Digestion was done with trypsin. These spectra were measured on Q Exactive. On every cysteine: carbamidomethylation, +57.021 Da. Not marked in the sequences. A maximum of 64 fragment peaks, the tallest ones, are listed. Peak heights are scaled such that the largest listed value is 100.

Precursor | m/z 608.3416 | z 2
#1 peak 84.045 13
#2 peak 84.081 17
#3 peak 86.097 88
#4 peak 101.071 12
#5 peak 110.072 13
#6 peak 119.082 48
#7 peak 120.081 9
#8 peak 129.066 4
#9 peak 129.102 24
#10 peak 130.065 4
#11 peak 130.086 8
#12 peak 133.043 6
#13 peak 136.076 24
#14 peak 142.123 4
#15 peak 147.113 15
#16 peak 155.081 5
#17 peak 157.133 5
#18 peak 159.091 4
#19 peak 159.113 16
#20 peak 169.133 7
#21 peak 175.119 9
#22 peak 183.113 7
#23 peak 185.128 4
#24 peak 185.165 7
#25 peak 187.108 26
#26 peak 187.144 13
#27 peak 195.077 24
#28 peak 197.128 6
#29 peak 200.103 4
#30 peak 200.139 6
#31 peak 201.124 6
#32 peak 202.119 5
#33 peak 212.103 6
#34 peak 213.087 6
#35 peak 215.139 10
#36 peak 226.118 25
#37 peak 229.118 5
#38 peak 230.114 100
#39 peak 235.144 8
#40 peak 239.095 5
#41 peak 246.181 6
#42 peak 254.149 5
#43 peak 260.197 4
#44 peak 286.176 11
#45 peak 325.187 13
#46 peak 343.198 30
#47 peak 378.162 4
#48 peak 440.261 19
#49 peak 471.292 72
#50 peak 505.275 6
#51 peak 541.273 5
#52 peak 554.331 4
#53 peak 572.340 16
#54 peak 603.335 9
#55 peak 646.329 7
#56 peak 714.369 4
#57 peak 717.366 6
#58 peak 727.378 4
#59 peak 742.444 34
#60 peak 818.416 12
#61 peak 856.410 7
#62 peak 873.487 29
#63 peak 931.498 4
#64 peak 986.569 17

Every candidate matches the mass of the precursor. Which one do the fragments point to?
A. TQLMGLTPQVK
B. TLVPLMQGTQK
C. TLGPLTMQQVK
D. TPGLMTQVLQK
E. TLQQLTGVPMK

Choice A, TQLMGLTPQVK. b and y ions with a match: 9 for A, 2 for B, 3 for C, 1 for D and 4 for E.

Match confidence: 0.99
Peak annotations:
147.113	y1
246.181	y2
471.292	y4
572.340	y5
742.444	y7
873.487	y8
986.569	y9
230.114	b2
343.198	b3
129.102	y1-H2O
130.086	y1-NH3
554.331	y5-H2O
212.103	b2-H2O
213.087	b2-NH3
325.187	b3-H2O
727.378	b7-H2O
202.119	a2
187.144	internal LT-CO
197.128	internal LT-H2O
215.139	internal LT
226.118	internal PQ
84.045	Q-NH3 immonium
84.081	K-NH3 immonium
86.097	L/I immonium
101.071	Q immonium
Likely also present: SVVITAGAWANK/2 at m/z 608.84, with b2 187.108, b3 286.176, y6 646.329, y7 717.366, y8 818.416, y9 931.498